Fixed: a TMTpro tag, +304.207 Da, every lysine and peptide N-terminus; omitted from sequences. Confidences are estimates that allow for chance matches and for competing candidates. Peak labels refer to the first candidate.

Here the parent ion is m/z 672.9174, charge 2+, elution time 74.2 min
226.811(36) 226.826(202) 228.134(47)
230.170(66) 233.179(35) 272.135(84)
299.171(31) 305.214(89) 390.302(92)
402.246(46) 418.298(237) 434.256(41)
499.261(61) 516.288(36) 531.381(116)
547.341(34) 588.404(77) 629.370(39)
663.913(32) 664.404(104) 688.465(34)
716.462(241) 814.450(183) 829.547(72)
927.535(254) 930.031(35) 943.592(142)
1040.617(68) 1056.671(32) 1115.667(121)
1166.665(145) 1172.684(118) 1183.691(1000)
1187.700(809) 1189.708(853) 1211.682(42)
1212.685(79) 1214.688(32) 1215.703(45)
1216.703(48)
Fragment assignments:
y3 +LNR	402.246
y4 +N	516.288
y5 +L	629.370
y7 +GQ	814.450
y8 +L	927.535
b1 +L	418.298
b2 +L	531.381
b3 +G	588.404
b4 +Q	716.462
b5 +L	829.547
b6 +N	943.592
b7 +L	1056.671
y2-17	272.135
y4-17	499.261
a1	390.302
a4	688.465
prec-18(2+)	663.913
prec-17(2+)	664.404
internal-LGQ	299.171
cleaved tag	305.214
Match: LLGQLNLNR (prob. 0.99)
Matched intensity: 34%
Bonds covered: 7 of 8
Protein match: Chemotaxis protein (B9G79_03120, A0A1Z3N586)
Protein's organism: Bdellovibrio bacteriovorus
Observed mass: 1343.820 Da

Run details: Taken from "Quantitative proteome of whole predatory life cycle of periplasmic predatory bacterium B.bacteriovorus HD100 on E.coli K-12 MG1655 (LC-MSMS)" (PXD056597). The sample comes from Bdellovibrio bacteriovorus HD100. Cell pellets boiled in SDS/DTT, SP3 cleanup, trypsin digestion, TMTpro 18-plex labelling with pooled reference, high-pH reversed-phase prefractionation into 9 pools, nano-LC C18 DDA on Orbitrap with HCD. The sample: strain: HD100 and K-12 MG1655; material: cell pellet; genotype: wild type; medium: Ca/HEPES buffer. The proteins had been digested by trypsin. Acquisition was done on Orbitrap Fusion Lumos.